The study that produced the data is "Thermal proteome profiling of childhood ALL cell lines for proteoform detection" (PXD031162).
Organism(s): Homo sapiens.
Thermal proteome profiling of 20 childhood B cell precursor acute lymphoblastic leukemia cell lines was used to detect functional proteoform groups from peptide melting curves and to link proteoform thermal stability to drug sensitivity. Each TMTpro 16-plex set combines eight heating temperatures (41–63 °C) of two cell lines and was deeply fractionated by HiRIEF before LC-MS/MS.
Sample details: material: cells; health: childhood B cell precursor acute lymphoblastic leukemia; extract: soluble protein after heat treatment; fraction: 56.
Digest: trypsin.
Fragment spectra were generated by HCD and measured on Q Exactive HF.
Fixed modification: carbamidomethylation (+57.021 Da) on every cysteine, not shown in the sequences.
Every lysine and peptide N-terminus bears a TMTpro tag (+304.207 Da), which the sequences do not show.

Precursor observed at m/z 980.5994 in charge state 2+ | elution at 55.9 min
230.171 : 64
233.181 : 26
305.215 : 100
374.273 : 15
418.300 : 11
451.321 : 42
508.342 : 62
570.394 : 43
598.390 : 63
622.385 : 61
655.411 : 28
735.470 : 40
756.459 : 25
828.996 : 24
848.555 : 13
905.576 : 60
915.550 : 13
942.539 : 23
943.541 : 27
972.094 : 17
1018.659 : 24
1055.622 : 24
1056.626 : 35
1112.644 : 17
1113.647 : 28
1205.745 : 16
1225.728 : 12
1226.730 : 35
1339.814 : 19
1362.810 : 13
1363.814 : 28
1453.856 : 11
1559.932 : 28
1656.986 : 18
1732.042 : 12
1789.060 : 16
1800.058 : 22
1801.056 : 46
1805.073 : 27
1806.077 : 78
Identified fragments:
- 451.321: y1
- 508.342: y2
- 622.385: y3
- 735.470: y4
- 848.555: y5
- 905.576: y6
- 1018.659: y7
- 1362.810: y10
- 598.390: b3
- 655.411: b4
- 756.459: b5
- 942.539: b6
- 1055.622: b7
- 1112.644: b8
- 1225.728: b9
- 374.273: a1
- 570.394: a3
- 972.094: p-NH3++
- 305.215: tag ion
- 943.541: b6 iso1
Sequences that fit:
- PPVGTWLGLLNGK (secure, 99%)
Formula: C80[13C]14H152N18[15N]4O22
Monoisotopic mass: 1959.1803 Da
Error: +2.0 ppm
Bonds covered: 10 of 12
Protein match: SAM and SH3 domain-containing protein 3 (SASH3, O75995)
Residues: 208-220
Species: Homo sapiens
Order not fixed by the main ion series: P1-V3